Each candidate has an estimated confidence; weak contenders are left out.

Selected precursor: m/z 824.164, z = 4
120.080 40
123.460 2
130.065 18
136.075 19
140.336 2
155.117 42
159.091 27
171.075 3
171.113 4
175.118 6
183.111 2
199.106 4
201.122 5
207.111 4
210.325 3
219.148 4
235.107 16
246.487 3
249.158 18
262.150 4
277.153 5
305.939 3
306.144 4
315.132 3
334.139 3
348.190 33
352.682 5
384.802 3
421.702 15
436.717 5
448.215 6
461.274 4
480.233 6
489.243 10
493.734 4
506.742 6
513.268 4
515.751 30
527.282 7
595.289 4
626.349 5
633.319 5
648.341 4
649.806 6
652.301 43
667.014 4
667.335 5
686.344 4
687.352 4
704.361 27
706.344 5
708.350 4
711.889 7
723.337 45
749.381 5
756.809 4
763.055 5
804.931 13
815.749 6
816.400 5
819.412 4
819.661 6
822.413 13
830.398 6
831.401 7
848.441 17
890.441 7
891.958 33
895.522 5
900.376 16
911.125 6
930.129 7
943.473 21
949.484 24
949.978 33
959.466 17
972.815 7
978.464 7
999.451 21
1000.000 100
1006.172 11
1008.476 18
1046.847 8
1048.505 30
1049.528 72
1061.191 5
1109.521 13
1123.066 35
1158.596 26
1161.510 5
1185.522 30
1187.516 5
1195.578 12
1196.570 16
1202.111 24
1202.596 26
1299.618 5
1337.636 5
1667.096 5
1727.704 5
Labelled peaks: {"175.12": "y1", "262.15": "y2", "711.89": "y12++", "804.93": "y13++", "848.44": "y14++", "891.96": "y15++", "949.48": "y16++", "633.32": "y16+++", "1000.00": "y17++", "667.01": "y17+++", "1049.53": "y18++", "1123.07": "y19++", "1158.60": "y20++", "1202.11": "y21++", "1046.85": "y27+++", "978.46": "b8", "1196.57": "b10", "489.24": "b4-H2O", "819.66": "precursor-H2O++++", "306.14": "internal-SAF", "348.19": "internal-FVT", "120.08": "immonium F", "136.08": "immonium Y", "159.09": "immonium W", "949.98": "y16++ isotope"}
Best hit: (ac)-IYTSPTWSAFVTDSSWSARKSQLVYQSR (confidence 90%)
Modifications: acetylation on the N-terminus
Molecular formula: C149H221N39O46
Calculated monoisotopic mass: 3292.6153 Da
Matched intensity: 44%
Protein match: Galectin-3-binding protein (LGALS3BP, Q08380)
Location: 408-435
Order not shown by the fragments: Y2-W7, S17-Q26

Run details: Species sampled: Homo sapiens. The protease used was trypsin. Peptide fragmentation: HCD.